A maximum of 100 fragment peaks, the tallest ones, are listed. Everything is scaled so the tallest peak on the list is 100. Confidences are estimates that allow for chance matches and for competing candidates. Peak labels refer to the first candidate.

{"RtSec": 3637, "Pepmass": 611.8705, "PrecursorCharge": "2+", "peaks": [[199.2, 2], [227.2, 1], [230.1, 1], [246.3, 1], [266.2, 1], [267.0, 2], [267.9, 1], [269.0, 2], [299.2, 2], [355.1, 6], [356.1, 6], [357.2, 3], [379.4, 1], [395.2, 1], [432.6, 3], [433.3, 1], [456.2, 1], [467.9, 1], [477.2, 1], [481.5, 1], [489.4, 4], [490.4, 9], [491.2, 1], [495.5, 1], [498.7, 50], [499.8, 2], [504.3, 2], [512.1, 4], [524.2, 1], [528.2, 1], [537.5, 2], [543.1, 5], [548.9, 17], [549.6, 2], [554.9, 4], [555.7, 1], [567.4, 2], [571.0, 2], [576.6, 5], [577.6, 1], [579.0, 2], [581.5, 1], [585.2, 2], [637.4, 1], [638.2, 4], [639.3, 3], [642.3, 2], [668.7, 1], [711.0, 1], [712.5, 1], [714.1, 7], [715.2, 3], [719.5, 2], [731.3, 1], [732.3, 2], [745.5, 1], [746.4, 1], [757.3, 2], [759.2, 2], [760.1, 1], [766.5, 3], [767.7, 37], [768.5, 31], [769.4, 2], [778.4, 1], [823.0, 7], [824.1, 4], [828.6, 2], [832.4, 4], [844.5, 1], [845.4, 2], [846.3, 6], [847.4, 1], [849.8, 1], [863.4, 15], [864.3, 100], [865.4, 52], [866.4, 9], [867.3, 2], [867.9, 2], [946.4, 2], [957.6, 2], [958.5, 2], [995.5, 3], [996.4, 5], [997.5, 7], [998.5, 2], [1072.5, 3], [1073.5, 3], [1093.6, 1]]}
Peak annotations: {"638.2": "y5", "767.7": "y6 +E", "864.3": "y7 +P", "996.4": "y8 +K[Label:2H(4)]", "498.7": "y8²⁺", "585.2": "b5", "1072.5": "b9", "846.3": "y7-H2O", "199.2": "a2", "865.4": "y7 iso1", "1073.5": "b9 iso1"}
Potential peptides:
1. LLK[Label:2H(4)]PEC[Carbamidomethyl]VLDK[Label:2H(4)] (confidence 99%)
PTMs: a SILAC label on K3, carbamidomethylation on C6 and a SILAC label on K10 | Molecular formula: C54H87[2H]8N13O16S | Monoisotopic mass: 1221.7243 Da | Mass error: +1.8 ppm | Intensity explained: 52% | Backbone bonds with an ion: 5 of 9 | Organism: Homo sapiens | Residues the ladder does not order: C6-D9

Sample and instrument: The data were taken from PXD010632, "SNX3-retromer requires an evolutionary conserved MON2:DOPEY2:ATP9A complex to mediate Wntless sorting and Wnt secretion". This one is from Homo sapiens. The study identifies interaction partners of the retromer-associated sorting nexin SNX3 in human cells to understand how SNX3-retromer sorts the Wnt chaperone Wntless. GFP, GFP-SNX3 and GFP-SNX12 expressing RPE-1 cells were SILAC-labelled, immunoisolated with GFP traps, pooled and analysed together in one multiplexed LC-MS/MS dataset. Sample details: strain: RPE-1; material: cell lysate; extract: GFP nanotrap immunoprecipitation; silac channels: GFP (light), GFP-SNX3 (medium), GFP-SNX12 (heavy). Digestion enzyme: trypsin. The instrument in this experiment was LTQ Orbitrap Velos; ions were fragmented by CID. Fragment masses are of low resolution, good to about 0.5 m/z.